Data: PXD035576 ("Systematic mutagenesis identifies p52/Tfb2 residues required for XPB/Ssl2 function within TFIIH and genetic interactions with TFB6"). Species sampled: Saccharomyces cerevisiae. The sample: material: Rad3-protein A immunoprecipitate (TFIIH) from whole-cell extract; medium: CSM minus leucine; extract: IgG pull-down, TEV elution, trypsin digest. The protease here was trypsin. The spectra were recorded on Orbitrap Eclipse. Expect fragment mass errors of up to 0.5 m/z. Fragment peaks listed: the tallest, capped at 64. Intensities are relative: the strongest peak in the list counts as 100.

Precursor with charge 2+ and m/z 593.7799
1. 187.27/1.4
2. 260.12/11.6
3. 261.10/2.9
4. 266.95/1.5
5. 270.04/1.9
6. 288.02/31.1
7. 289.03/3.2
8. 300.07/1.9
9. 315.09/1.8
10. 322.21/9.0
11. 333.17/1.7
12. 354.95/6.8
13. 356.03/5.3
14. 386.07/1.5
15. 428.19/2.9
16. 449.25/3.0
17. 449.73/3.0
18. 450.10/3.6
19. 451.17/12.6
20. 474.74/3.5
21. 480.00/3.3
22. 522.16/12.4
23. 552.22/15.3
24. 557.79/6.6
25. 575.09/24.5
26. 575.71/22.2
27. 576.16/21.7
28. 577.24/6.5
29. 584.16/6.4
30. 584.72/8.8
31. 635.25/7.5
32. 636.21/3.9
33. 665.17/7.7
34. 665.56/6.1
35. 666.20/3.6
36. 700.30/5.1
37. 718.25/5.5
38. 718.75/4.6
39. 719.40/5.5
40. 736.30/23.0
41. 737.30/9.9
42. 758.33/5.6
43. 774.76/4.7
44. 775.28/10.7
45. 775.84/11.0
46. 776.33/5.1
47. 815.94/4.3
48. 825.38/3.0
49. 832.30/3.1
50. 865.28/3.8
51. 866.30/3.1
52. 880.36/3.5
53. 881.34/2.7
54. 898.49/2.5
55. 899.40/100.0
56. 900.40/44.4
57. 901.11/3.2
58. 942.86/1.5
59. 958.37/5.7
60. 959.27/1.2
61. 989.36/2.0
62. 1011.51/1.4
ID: TWYALDDFR (0.99)
Molecular formula: C56H75N13O16; Calculated mass: 1185.5455 Da; Protein match: Putative ATP-dependent RNA helicase YLR419W (YLR419W, Q06698); Residues: 164-172; Precursor neutral mass: 1185.545 Da; Order not shown by the fragments: T1-W2, F8-R9
Matched peaks: 260.12 [a2], 270.04 [b2-H2O], 288.02 [b2], 322.21 [y2], 451.17 [b3], 522.16 [b4], 552.22 [y4], 584.72 [precursor-H2O^2], 635.25 [b5], 636.21 [b5+i], 718.25 [y6-H2O], 736.30 [y6], 737.30 [y6+i], 865.28 [b7], 899.40 [y7], 900.40 [y7+i]